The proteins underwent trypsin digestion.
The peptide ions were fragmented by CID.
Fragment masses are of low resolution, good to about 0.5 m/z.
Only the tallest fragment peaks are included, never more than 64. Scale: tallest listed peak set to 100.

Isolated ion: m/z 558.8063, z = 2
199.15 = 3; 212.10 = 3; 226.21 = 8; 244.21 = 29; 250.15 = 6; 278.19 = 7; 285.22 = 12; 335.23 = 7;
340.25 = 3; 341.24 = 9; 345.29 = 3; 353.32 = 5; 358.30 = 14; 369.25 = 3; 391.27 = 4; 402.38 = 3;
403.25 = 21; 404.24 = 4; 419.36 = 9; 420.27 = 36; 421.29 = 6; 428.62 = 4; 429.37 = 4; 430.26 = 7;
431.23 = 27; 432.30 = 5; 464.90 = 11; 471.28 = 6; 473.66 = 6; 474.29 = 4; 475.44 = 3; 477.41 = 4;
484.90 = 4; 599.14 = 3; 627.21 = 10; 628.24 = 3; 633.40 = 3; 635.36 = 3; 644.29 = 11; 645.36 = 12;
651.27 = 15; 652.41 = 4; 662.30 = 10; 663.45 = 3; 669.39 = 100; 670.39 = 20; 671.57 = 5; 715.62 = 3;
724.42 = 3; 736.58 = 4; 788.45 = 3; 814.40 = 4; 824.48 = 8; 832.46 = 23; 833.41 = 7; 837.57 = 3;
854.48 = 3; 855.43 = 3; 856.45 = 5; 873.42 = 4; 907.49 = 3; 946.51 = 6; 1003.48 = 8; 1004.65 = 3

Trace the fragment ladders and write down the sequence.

The 2+ precursor ion, m/z 558.8063, has neutral mass 1115.598 Da.

y ladder, read from the C-terminal end, beginning with water plus a proton (19.018):
y2 244.21: +225.19 = perhaps K/Q + P (order unknown)
y3 358.30: +114.09 = N
y 669.39: +311.09 = a gap (residues unknown)
y 832.46: +163.07 = Y
y 946.51: +114.05 = N
y 1003.48: +56.97 = G
Beyond the last y ion, up to the whole peptide (MH+): 113.13 = L/I

Reading the b ions from the N-terminus, with a proton (1.007) as the start:
b 285.22: +284.21 = perhaps F + H, or H + M(+15.99), or K/Q + R (order unknown)
b 662.30: +377.08 = a gap (residues unknown)
b 873.42: +211.12 = perhaps N + P (order unknown)
The whole peptide (MH+ - H2O) lies 225.17 above the last b ion, matching perhaps K/Q + P (order unknown)

Across the two ladders, b 662.30 to the complement of y 669.39: 214.08 = perhaps D + V, or L/I + T (order unknown)
Across the two ladders, b 662.30 to the complement of y 358.30: 97.01 = P

Putting the steps together: LGNY<gap 214.08>PN<gap 225.19>. This is not a full sequence. Leu and Ile weigh the same, so both are written L.

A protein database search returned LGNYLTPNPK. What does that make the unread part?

Gap 214.08 -> LT (214.132)
Gap 225.19 -> PK (225.148)
The peptide's calculated mass is 1115.598 Da.

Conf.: very strong, 99%
Explained peaks: y2-H2O at 226.21, y2 at 244.21, b3 at 285.22, y6 2+ at 335.23, y3-H2O at 340.25, y3-NH3 at 341.24, y3 at 358.30, a4 at 420.27, b4-H2O at 430.26, b4-NH3 at 431.23, b4-NH3 iso1 at 432.30, y8-H2O 2+ at 464.90, b6-H2O at 644.29, b6-NH3 at 645.36, b6 at 662.30, b6 iso1 at 663.45, y6 at 669.39, y6 iso1 at 670.39, y7-H2O at 814.40, y7 at 832.46, y7 iso1 at 833.41, b8-H2O at 855.43, b8-NH3 at 856.45, b8 at 873.42, y8 at 946.51, y9 at 1003.48, y9 iso1 at 1004.65